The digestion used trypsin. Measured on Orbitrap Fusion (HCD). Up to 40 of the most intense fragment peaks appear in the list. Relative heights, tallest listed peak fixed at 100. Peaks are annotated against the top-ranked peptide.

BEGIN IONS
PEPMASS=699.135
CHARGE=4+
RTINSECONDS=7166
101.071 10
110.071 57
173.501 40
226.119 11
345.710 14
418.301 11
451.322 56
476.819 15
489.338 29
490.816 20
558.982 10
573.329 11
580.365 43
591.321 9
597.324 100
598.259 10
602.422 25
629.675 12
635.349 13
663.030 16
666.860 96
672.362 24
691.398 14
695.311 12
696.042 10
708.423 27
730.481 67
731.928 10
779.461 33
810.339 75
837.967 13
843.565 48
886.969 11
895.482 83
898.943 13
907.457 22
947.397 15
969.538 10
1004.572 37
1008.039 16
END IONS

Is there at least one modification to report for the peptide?
Yes, specifically a TMTpro tag on the N-terminus and a TMTpro tag on K19.

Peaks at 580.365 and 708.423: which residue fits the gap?
With a residue mass of 128.059, glutamine (Q) matches the gap of 128.058.

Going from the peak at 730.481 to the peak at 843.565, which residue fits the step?
The residue mass of leucine or isoleucine (L/I) is 113.084, which matches the gap of 113.084.

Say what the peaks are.
451.322 y1 +K[TMTpro]
580.365 y2 +E
708.423 y3 +Q
779.461 y4 +A
1004.572 y6 +PQ
907.457 y13++
418.301 b1 +[TMTpro]-L
489.338 b2 +A
602.422 b3 +L
730.481 b4 +Q
843.565 b5 +L
490.816 b6++ +H
731.928 b10++
837.967 b12++ +PD
558.982 b12+++
895.482 b13++ +D
597.324 b13+++
629.675 b14+++ +P
1008.039 b15++ +Q
672.362 b15+++
696.042 b16+++ +A
691.398 y3-NH3
345.710 y3-H2O++
898.943 y13-NH3++
886.969 b13-NH3++
226.119 int. PQ
695.311 int. PDRNPD
101.071 immonium Q
110.071 immonium H

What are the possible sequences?
* [TMTpro]-LALQLHPDRNPDDPQAQEK[TMTpro], confident

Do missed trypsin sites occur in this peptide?
Missed sites: 1, after R9.